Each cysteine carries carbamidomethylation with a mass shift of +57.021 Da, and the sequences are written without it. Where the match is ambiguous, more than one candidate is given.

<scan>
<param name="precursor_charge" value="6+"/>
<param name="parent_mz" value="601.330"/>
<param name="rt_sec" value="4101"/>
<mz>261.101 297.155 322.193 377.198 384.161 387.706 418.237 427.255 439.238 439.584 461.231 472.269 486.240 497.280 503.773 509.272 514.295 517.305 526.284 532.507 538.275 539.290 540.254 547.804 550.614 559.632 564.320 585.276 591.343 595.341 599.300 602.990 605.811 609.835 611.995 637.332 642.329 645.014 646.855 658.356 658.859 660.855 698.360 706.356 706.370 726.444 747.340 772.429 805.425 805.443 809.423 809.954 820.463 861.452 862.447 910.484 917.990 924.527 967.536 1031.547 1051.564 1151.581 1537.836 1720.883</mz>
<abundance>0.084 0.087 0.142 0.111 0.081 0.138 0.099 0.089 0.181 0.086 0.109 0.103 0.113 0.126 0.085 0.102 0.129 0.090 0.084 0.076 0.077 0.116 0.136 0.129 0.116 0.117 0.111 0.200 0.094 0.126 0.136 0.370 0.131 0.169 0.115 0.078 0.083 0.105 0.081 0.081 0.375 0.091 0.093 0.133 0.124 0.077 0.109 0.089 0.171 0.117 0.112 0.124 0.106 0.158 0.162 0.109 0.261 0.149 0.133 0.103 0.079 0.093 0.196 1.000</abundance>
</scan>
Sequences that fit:
- ASHSGQKLELALGFSHGIVLELPGEVKVDTLTEK (90%)
Modified residues: none
Theoretical neutral mass: 3601.9356 Da
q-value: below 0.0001
Taxon: Chryseobacterium nematophagum
Residues the ladder does not order: A1-L8, E9-L10, A11-G13, F14-G17, L20-L22, G24-K27, T30-L31, T32-K34
Annotation: 377.198 (y3); 427.255 (internal LELA); 439.238 (y12 3+); 461.231 (b9-NH3 2+); 472.269 (y4-H2O); 526.284 (b10 2+); 591.343 (y5); 609.835 (y11 2+); 611.995 (b18 3+); 645.014 (b19 3+); 646.855 (b13 2+); 658.356 (y12 2+); 706.356 (y6); 805.425 (y7); 809.423 (b8); 1051.564 (b10); 1720.883 (b17)

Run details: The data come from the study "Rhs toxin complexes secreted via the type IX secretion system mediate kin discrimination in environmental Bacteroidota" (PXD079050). Sampled organism(s): Chryseobacterium nematophagum. Sample conditions: material: culture supernatant (secreted proteins); time: overnight culture; extract: TCA precipitation. Cleavage enzyme: trypsin. Recorded on timsTOF HT.